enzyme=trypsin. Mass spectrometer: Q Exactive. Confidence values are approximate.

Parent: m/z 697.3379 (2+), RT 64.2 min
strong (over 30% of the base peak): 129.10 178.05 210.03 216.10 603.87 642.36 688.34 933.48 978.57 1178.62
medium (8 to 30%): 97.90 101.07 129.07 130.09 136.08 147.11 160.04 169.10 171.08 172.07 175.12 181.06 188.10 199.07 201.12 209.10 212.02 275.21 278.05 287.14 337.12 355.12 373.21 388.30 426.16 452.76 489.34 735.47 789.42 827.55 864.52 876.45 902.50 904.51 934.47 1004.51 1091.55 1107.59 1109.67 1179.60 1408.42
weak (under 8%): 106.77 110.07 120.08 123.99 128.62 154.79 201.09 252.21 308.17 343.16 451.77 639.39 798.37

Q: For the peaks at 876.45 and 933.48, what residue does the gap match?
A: Measured gap 57.03 versus residue mass 57.02: a match to glycine (G).

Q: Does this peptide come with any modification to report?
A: No, none to report.

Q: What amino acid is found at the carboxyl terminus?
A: Arginine, i.e. R.

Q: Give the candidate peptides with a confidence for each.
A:
  QSSSAGSFPSSPVR (0.99)

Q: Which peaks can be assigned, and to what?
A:
| m/z | ion |
|---|---|
| 101.07 | a1 |
| 120.08 | imm. F |
| 175.12 | y1 |
| 188.10 | a2 |
| 199.07 | b2-NH3 |
| 216.10 | b2 |
| 642.36 | y6 |
| 688.34 | precursor-H2O²⁺ |
| 789.42 | y7 |
| 876.45 | y8 |
| 933.48 | y9 |
| 1004.51 | y10 |
| 1091.55 | y11 |
Probably mixed in: TNAENEFVTIKK [z=2] - y1 147.11, y2 275.21, b3 287.14, y4 489.34, y6 735.47, y7 864.52, y8 978.57